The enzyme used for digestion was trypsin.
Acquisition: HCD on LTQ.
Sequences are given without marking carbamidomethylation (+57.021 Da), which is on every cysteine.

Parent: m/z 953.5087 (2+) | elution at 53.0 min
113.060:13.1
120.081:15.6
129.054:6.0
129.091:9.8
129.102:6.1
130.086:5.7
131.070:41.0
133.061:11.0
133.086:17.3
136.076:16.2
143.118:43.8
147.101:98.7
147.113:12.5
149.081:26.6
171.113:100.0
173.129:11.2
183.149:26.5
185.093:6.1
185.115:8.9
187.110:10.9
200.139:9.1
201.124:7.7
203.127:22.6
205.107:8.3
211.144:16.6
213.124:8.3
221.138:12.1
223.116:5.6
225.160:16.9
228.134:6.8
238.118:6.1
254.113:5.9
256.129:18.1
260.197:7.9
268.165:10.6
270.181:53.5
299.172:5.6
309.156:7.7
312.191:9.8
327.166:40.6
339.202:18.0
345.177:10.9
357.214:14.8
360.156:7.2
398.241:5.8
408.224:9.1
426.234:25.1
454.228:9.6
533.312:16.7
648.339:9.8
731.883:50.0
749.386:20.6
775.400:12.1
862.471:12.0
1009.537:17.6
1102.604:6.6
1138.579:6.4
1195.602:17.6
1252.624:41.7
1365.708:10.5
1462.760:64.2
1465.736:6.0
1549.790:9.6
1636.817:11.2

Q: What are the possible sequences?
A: AVVSSPLGGEFLTDCLLK
Estimated probability: 99%
Also possible: nothing close

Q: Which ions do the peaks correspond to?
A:
120.08 → imm. F
129.10 → y1-H2O
130.09 → y1-NH3
143.12 → a2
147.11 → y1
171.11 → b2
183.15 → internal-PL-CO
185.09 → internal-SP
211.14 → internal-PL
228.13 → internal-LGG
260.20 → y2
268.17 → internal-PLG
270.18 → b3
339.20 → b4-H2O
357.21 → b4
426.23 → b5-H2O
454.23 → internal-PLGGE
533.31 → y4
648.34 → y5
731.88 → y13²⁺
749.39 → y6
775.40 → y14²⁺
862.47 → y7
1009.54 → y8
1138.58 → y9
1195.60 → y10
1252.62 → y11
1365.71 → y12
1462.76 → y13
1549.79 → y14
1636.82 → y15

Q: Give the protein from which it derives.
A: Actin-related protein 4 (ARP4, Q84M92), residues 198 to 215 (other genes whose proteins hold it: 3).